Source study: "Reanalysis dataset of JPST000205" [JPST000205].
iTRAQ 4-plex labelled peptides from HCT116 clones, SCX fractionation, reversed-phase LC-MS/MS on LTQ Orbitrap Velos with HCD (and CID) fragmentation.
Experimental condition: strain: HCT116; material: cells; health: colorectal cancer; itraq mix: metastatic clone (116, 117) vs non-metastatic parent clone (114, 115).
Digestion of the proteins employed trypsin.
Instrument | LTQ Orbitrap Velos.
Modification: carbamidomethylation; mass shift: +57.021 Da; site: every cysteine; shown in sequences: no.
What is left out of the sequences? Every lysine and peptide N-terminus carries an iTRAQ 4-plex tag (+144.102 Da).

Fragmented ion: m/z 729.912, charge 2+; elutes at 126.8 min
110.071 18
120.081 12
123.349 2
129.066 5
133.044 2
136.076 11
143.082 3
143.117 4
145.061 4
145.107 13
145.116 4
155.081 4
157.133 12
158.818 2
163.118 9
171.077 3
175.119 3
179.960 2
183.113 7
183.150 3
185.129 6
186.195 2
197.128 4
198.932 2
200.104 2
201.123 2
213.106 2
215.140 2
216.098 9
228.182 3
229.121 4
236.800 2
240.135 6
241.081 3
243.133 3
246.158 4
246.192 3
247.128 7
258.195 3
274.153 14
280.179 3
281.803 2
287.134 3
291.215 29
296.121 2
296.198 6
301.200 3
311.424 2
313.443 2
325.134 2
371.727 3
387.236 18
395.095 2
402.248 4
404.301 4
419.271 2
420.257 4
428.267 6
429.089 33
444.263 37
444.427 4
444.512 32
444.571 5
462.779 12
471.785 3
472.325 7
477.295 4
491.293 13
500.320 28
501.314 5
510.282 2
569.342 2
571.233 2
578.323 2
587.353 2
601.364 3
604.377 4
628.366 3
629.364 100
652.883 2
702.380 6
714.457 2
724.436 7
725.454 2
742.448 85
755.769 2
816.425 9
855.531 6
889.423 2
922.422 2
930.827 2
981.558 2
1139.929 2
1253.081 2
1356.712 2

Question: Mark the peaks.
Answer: 200.104: internal-GAA, 216.098: internal-SGA, 229.121: y2-H2O, 246.158: a1, 247.128: y2, 274.153: b1, 287.134: internal-SGAA, 387.236: b2, 472.325: a3, 500.320: b3, 601.364: a4, 629.364: b4, 714.457: a5, 724.436: b5-H2O, 742.448: b5, 855.531: b6

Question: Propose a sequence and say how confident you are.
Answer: ELIEIISGAAALD
Chance of being right: 98%

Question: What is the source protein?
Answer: ATP synthase F(1) complex subunit gamma, mitochondrial (ATP5F1C, P36542), residues 286 to 298.

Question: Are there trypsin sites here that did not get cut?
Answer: Count: 0.